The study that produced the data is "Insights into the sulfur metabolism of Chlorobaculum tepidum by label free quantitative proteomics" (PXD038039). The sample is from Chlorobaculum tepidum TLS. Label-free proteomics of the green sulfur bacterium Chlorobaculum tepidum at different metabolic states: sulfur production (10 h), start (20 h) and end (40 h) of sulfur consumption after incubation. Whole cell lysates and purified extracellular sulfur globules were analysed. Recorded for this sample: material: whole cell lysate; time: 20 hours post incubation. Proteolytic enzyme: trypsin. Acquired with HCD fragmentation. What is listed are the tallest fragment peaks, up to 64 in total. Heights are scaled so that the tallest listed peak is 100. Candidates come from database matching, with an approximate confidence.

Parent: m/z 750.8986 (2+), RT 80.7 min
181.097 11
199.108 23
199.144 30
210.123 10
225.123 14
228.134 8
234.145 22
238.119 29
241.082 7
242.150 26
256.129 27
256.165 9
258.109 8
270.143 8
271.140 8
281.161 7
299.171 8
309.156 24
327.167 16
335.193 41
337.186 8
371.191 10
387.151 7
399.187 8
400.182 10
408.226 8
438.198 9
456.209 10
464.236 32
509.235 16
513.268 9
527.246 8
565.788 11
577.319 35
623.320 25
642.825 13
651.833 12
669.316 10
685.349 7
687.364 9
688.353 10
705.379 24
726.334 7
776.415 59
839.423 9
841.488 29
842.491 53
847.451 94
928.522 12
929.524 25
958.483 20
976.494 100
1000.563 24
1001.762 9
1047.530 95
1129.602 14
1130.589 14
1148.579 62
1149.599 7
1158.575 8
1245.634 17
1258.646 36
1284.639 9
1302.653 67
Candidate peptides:
1. VVGPTAEAAQLETSK (0.99)
Modifications: none
Matched intensity: 70%
Cleavages seen: 12 of 14
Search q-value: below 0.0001
Peak annotations:
181.10 int. PT-H2O
199.11 int. PT
199.14 b2
234.15 y2
238.12 int. GPT-H2O
242.15 int. QL
256.13 int. GPT
256.17 b3
270.14 int. PTA
271.14 int. AAQ
327.17 int. GPTA
335.19 y3
371.19 int. QLE
399.19 int. PTAE
400.18 int. EAAQ
464.24 y4
565.79 y11-H2O++
577.32 y5
623.32 y12++
642.83 y13-H2O++
651.83 y13++
687.36 y6-H2O
688.35 y6-NH3
705.38 y6
776.42 y7
847.45 y8
958.48 y9-H2O
976.49 y9
1047.53 y10
1148.58 y11
1245.63 y12
1284.64 y13-H2O
1302.65 y13